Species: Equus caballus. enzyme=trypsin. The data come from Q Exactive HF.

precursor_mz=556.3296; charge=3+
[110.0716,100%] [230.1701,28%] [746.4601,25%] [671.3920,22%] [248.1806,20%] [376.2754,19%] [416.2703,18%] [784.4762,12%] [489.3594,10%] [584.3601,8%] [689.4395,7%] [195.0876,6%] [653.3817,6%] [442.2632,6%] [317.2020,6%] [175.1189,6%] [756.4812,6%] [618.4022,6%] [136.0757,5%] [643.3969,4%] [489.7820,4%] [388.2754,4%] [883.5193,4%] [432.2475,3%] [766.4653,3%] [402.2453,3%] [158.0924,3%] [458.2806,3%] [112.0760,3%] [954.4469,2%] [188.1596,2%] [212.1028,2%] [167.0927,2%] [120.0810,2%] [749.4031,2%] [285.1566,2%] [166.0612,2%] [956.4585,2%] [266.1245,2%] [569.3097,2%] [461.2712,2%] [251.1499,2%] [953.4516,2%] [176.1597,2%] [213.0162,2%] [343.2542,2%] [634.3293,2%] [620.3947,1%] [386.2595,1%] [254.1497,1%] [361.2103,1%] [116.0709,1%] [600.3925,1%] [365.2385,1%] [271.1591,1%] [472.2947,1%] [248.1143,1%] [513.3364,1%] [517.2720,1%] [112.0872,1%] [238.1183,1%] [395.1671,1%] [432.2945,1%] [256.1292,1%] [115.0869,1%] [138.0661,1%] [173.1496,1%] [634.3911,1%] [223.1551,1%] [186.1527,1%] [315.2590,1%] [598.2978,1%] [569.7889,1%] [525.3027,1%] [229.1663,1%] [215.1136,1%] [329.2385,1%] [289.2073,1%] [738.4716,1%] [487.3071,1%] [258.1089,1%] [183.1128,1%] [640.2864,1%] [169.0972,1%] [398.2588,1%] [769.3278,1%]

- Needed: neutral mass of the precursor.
  1665.967 Da, the result of (m/z minus 1.00728) times 3.

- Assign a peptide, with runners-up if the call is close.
  [TMT6plex]-SVPASLHGAELK[TMT6plex]
Confidence in the match: 99%

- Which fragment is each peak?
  {"Imm-H": 110.07, "HG-28 internal": 167.09, "PA internal": 169.10, "HG internal": 195.09, "LH-28 internal": 223.16, "intact tag": 230.17, "PAS-18 internal": 238.12, "LH internal": 251.15, "PAS internal": 256.13, "GAE internal": 258.11, "HGA internal": 266.12, "a1": 289.21, "b1": 317.20, "y1": 376.28, "a2": 388.28, "HGAE internal": 395.17, "b2-18": 398.26, "b2": 416.27, "y6^2+": 442.26, "b7^2+": 461.27, "y2": 489.36, "b8^2+": 489.78, "b9^2+": 525.30, "b4": 584.36, "y3-18": 600.39, "y3": 618.40, "a5": 643.40, "b5-18": 653.38, "b5": 671.39, "y4": 689.44, "y5": 746.46, "a6": 756.48, "b6-18": 766.47, "b6": 784.48, "y6": 883.52}

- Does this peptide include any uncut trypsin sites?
  No site was missed.

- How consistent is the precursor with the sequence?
  Calculated m/z: 556.3346; error: -9.0 ppm.